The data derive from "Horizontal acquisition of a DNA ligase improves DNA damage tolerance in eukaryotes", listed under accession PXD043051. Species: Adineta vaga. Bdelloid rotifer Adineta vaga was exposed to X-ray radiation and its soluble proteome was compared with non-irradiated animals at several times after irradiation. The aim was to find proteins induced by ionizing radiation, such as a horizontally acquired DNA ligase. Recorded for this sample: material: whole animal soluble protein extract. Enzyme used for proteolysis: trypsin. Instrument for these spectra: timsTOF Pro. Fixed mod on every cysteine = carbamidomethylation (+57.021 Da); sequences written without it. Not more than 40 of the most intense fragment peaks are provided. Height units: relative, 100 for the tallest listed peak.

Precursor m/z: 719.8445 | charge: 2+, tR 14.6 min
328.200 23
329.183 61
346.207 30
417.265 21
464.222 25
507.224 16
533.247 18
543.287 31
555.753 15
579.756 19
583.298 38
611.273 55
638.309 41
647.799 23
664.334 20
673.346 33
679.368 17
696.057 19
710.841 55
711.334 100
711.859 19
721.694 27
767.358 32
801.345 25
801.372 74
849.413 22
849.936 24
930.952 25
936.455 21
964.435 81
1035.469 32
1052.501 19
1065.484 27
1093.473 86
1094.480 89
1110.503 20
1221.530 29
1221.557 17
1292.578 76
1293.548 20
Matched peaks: y3+ 346.207 | y5+ 638.309 | y6+ 767.358 | y8+ 1052.501 | y9++ 583.298 | b5+ 543.287 | b7+ 801.372 | b8+ 964.435 | b9+ 1093.473 | b10+ 1221.530 | b10++ 611.273 | b11+ 1292.578 | y3-H2O+ 328.200 | y3-NH3+ 329.183 | y8-NH3+ 1035.469 | a9+ 1065.484 | parent-H2O++ 710.841 | parent-NH3++ 711.334 | b9+ 13C 1094.480
Peptide matches: {"SGELREEYEQAK": "99%"}
Modified residues: none
Chemical formula: C60H95N17O24
Calculated mass: 1437.6736 Da
Explained intensity: 69%
Observed mass: 1437.674 Da
Residues whose order the peaks leave open: S1-E3